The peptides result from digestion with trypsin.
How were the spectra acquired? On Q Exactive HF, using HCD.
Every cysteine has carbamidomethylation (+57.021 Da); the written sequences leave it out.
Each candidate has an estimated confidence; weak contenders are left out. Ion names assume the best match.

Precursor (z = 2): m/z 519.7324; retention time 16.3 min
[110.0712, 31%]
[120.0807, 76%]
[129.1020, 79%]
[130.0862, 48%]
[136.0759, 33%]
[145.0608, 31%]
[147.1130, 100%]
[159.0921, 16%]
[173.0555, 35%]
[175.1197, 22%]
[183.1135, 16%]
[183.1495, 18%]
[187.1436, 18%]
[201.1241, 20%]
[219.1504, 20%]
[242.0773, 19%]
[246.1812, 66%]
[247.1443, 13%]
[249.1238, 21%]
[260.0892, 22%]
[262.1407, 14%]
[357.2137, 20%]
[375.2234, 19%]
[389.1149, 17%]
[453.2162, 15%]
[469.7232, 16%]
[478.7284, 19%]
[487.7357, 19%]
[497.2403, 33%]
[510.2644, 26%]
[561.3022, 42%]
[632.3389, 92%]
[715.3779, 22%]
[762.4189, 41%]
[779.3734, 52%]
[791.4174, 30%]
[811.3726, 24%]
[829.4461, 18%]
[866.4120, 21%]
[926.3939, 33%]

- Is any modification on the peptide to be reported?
  Yes, it has oxidation on M4.

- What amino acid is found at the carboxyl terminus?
  Lysine (K)

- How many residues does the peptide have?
  9 residues in total.

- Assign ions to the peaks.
  - y_1-H2O, 129.10
- y_1-NH3, 130.09
- a_2, 145.06
- y_1, 147.11
- immonium W, 159.09
- b_2, 173.06
- b_3-H2O, 242.08
- y_2, 246.18
- b_3, 260.09
- y_3-H2O, 357.21
- y_3, 375.22
- b_4-H2O, 389.11
- y_8-H2O++, 453.22
- p-CH4SO++, 487.74
- y_4, 561.30
- y_5, 632.34
- y_6-CH4SO, 715.38
- y_6, 779.37
- y_7, 866.41

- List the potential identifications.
  DGSM(ox)AWEVK
Certainty: secure

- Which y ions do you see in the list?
  y1, y2, y3, y4, y5, y6 and y7.